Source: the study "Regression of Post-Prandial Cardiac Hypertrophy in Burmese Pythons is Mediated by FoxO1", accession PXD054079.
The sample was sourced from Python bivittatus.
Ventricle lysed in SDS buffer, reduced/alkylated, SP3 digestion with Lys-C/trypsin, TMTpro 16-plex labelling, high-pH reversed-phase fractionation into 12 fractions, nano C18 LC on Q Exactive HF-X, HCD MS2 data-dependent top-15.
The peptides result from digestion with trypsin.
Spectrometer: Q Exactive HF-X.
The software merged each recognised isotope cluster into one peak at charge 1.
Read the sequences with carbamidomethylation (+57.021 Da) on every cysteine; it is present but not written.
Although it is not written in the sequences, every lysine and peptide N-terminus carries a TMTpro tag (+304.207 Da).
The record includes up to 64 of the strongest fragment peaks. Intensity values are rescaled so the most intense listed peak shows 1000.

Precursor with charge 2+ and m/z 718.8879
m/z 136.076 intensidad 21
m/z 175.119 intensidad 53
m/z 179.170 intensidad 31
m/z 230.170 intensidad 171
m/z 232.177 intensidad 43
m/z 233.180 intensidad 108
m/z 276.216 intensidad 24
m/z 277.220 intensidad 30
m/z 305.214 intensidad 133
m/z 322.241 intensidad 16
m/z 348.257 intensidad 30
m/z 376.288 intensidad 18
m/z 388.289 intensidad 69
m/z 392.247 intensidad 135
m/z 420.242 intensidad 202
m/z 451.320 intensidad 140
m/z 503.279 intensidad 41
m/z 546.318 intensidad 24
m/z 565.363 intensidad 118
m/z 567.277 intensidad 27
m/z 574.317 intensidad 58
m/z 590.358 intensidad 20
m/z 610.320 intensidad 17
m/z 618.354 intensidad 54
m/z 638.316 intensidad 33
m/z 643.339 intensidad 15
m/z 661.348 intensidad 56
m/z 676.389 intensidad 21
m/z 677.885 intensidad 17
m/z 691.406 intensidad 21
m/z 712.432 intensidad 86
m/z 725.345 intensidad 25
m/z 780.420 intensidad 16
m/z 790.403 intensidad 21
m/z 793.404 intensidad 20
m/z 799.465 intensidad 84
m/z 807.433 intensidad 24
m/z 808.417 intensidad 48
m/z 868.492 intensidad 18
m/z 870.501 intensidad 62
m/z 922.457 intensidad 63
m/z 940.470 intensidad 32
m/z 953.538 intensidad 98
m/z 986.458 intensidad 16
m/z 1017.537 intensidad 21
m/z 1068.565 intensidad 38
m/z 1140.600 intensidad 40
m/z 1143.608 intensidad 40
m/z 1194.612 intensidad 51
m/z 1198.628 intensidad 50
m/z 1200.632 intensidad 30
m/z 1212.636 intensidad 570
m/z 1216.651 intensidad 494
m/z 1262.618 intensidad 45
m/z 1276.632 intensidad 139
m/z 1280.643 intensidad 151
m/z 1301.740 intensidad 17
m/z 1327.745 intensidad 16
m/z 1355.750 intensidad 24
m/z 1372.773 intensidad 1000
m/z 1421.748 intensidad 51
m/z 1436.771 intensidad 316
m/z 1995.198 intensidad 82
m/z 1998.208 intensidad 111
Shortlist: {"DM(+15.99)ASFNK": "secure, 99%"}
Calculated mass: 1435.7626 Da
Backbone bonds with an ion: 6 of 6
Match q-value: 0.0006
Species: Python bivittatus
Order not fixed by the main ion series: none
Peak annotations:
m/z 136.076 intensidad 21 [unknown]
m/z 175.119 intensidad 53 [unknown]
m/z 179.170 intensidad 31 [unknown]
m/z 230.170 intensidad 171 [unknown]
m/z 232.177 intensidad 43 [unknown]
m/z 233.180 intensidad 108 [unknown]
m/z 276.216 intensidad 24 [unknown]
m/z 277.220 intensidad 30 [unknown]
m/z 305.214 intensidad 133 [tag ion]
m/z 322.241 intensidad 16 [unknown]
m/z 348.257 intensidad 30 [unknown]
m/z 376.288 intensidad 18 [unknown]
m/z 388.289 intensidad 69 [unknown]
m/z 392.247 intensidad 135 [a1]
m/z 420.242 intensidad 202 [b1]
m/z 451.320 intensidad 140 [y1]
m/z 503.279 intensidad 41 [b2-CH4SO]
m/z 546.318 intensidad 24 [unknown]
m/z 565.363 intensidad 118 [y2]
m/z 567.277 intensidad 27 [b2]
m/z 574.317 intensidad 58 [b3-CH4SO]
m/z 590.358 intensidad 20 [unknown]
m/z 610.320 intensidad 17 [a3]
m/z 618.354 intensidad 54 [unknown]
m/z 638.316 intensidad 33 [b3]
m/z 643.339 intensidad 15 [unknown]
m/z 661.348 intensidad 56 [b4-CH4SO]
m/z 676.389 intensidad 21 [unknown]
m/z 677.885 intensidad 17 [unknown]
m/z 691.406 intensidad 21 [unknown]
m/z 712.432 intensidad 86 [y3]
m/z 725.345 intensidad 25 [b4]
m/z 780.420 intensidad 16 [unknown]
m/z 790.403 intensidad 21 [unknown]
m/z 793.404 intensidad 20 [unknown]
m/z 799.465 intensidad 84 [y4]
m/z 807.433 intensidad 24 [unknown]
m/z 808.417 intensidad 48 [b5-CH4SO]
m/z 868.492 intensidad 18 [unknown]
m/z 870.501 intensidad 62 [y5]
m/z 922.457 intensidad 63 [b6-CH4SO]
m/z 940.470 intensidad 32 [unknown]
m/z 953.538 intensidad 98 [y6-CH4SO]
m/z 986.458 intensidad 16 [b6]
m/z 1017.537 intensidad 21 [y6]
m/z 1068.565 intensidad 38 [unknown]
m/z 1140.600 intensidad 40 [unknown]
m/z 1143.608 intensidad 40 [unknown]
m/z 1194.612 intensidad 51 [unknown]
m/z 1198.628 intensidad 50 [unknown]
m/z 1200.632 intensidad 30 [unknown]
m/z 1212.636 intensidad 570 [unknown]
m/z 1216.651 intensidad 494 [unknown]
m/z 1262.618 intensidad 45 [unknown]
m/z 1276.632 intensidad 139 [unknown]
m/z 1280.643 intensidad 151 [unknown]
m/z 1301.740 intensidad 17 [unknown]
m/z 1327.745 intensidad 16 [unknown]
m/z 1355.750 intensidad 24 [unknown]
m/z 1372.773 intensidad 1000 [unknown]
m/z 1421.748 intensidad 51 [unknown]
m/z 1436.771 intensidad 316 [parent]
m/z 1995.198 intensidad 82 [unknown]
m/z 1998.208 intensidad 111 [unknown]